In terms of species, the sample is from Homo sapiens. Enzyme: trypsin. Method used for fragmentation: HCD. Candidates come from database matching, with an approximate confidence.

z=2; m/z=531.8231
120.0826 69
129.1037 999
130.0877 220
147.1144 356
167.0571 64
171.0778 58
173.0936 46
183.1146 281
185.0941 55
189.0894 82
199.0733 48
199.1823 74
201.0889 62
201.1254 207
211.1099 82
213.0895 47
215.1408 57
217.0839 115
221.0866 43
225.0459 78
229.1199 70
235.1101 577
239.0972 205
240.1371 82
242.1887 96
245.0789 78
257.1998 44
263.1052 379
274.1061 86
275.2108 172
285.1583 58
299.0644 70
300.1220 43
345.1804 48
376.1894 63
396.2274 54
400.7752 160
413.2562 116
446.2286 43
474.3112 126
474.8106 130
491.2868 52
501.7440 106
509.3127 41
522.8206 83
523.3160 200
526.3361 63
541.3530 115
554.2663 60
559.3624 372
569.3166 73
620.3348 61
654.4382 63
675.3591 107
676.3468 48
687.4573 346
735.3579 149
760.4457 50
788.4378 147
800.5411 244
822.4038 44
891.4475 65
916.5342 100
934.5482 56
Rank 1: DFLKGNIKK
Certainty: secure
Other possibilities: -
Formula: C49H83N13O13
Protein: Heme oxygenase 2 (HMOX2, P30519)
Precursor neutral mass: 1061.632 Da
Ion assignments:
ion	m/z
imm F	120.0826
y1-H2O	129.1037
y1-NH3	130.0877
y1	147.1144
a2	235.1101
internal-LK	242.1887
y2-H2O	257.1998
b2	263.1052
y2	275.2108
internal-GNI	285.1583
b3	376.1894
y7²⁺	400.7752
internal-LKGN	413.2562
y8²⁺	474.3112
y8²⁺+i	474.8106
p-H2O²⁺	522.8206
p-NH3²⁺	523.3160
y5	559.3624
b6	675.3591
y6	687.4573
a7	760.4457
b7	788.4378
y7	800.5411
b8	916.5342